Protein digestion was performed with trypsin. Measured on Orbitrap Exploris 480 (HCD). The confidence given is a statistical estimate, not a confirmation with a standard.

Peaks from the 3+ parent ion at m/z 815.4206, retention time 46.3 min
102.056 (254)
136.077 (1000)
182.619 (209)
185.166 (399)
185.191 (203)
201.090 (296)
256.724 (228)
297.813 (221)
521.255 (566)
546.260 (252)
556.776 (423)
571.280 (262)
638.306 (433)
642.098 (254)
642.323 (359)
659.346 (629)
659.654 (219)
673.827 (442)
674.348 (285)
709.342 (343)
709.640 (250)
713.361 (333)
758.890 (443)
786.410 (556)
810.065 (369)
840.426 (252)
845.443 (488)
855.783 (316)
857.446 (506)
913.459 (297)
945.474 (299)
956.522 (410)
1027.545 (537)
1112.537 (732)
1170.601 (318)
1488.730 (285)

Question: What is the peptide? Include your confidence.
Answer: {"DRADLAAAQEAYAAAVASYIEFK": "probable"}

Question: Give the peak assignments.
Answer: y6 = 786.410 | y7 = 857.446 | y8 = 956.522 | y9 = 1027.545 | b5 = 571.280 | b6 = 642.323 | b7 = 713.361 | b10++ = 521.255 | b11 = 1112.537 | b11++ = 556.776 | b12++ = 638.306 | b13++ = 673.827 | b14++ = 709.342 | b15 = 1488.730 | y7-NH3 = 840.426 | internal EA = 201.090 | imm E = 102.056 | imm Y = 136.077

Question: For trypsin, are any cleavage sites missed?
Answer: Missed after R2; count 1.

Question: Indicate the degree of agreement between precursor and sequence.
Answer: Calculated m/z: 815.4079; error: +15.5 ppm.